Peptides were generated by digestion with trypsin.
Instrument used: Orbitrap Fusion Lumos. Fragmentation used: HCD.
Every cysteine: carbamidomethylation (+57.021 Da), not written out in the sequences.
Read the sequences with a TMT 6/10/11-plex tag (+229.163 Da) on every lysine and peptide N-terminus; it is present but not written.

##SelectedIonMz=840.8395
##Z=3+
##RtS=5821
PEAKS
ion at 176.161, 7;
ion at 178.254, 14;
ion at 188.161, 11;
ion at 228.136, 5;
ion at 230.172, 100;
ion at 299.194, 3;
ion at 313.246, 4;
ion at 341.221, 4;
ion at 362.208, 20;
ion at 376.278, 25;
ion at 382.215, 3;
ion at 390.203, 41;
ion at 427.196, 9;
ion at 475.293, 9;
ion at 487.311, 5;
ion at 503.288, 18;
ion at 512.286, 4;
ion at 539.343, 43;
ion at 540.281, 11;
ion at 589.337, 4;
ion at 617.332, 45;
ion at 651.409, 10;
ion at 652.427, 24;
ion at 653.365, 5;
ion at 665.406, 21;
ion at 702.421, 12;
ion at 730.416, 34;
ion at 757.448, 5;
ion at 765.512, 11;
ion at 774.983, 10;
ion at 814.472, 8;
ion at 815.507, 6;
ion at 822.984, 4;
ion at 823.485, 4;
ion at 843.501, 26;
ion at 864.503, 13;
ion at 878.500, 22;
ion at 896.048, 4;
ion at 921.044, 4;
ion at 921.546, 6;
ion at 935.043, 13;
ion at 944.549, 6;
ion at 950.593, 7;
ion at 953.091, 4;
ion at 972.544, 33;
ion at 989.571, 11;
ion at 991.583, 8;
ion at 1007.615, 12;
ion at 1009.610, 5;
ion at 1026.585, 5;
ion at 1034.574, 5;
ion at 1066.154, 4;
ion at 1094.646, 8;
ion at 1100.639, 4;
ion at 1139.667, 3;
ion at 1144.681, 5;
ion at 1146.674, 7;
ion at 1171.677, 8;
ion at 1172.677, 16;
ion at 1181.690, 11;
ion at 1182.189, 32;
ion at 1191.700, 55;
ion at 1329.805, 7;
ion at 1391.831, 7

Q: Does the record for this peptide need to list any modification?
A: No reportable modification.

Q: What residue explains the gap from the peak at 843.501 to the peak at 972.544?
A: Delta = 129.043; match: glutamate (E) (residue mass 129.043).

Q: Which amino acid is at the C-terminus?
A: K = lysine.

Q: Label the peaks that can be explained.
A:
230.172 → intact tag
1191.700 → y9
617.332 → b3
539.343 → y2
390.203 → b1
730.416 → b4
972.544 → b6
843.501 → b5
376.278 → y1
652.427 → y3
878.500 → b12++
665.406 → b7++
362.208 → a1
503.288 → b2
935.043 → b13++
702.421 → a4
1007.615 → y7
540.281 → internal PSGGQI
765.512 → y4
774.983 → y10++
475.293 → a2
427.196 → internal PSGGQ
814.472 → b11++
1094.646 → y8
991.583 → b14++
950.593 → y6
1329.805 → b7
944.549 → a6
815.507 → a5
228.136 → internal IN
487.311 → internal EK
1009.610 → y14++
757.448 → b9++
589.337 → a3
341.221 → internal INL
896.048 → y12++
1066.154 → y15++

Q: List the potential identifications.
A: CINLLEKPSGGQIIYK 99%